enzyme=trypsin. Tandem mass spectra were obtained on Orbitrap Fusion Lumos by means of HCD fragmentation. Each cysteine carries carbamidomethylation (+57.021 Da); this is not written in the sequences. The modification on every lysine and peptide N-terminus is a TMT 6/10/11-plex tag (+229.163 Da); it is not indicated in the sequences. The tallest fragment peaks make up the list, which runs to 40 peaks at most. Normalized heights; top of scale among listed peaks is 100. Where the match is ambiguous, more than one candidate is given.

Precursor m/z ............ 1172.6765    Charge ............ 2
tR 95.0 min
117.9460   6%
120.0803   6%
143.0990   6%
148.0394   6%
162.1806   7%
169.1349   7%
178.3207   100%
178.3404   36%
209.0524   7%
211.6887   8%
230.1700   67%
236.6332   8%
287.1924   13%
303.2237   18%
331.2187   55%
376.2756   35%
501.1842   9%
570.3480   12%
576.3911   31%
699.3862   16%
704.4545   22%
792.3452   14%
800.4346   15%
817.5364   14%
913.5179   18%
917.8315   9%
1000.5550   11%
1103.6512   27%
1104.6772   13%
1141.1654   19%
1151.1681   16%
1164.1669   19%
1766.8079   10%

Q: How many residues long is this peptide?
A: Peptide length = 18 residues.

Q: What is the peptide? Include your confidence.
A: {"TPAAETLSQLGQTLQSLK": 0.99}

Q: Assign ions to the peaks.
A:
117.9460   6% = unassigned
120.0803   6% = unassigned
143.0990   6% = unassigned
148.0394   6% = unassigned
162.1806   7% = unassigned
169.1349   7% = unassigned
178.3207   100% = unassigned
178.3404   36% = unassigned
209.0524   7% = unassigned
211.6887   8% = unassigned
230.1700   67% = tag ion
236.6332   8% = unassigned
287.1924   13% = unassigned
303.2237   18% = a1+
331.2187   55% = b1+
376.2756   35% = y1+
501.1842   9% = unassigned
570.3480   12% = b4+
576.3911   31% = y3+
699.3862   16% = b5+
704.4545   22% = y4+
792.3452   14% = unassigned
800.4346   15% = b6+
817.5364   14% = y5+
913.5179   18% = b7+
917.8315   9% = unassigned
1000.5550   11% = b8+
1103.6512   27% = y8+
1104.6772   13% = unassigned
1141.1654   19% = unassigned
1151.1681   16% = unassigned
1164.1669   19% = parent-NH3++
1766.8079   10% = unassigned

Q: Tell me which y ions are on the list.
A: y1, y3, y4, y5 and y8.

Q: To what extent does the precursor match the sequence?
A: That is an error of -1.3 ppm, since the calculated m/z is 1172.6780.

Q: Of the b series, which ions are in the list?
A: b1, b4, b5, b6, b7 and b8.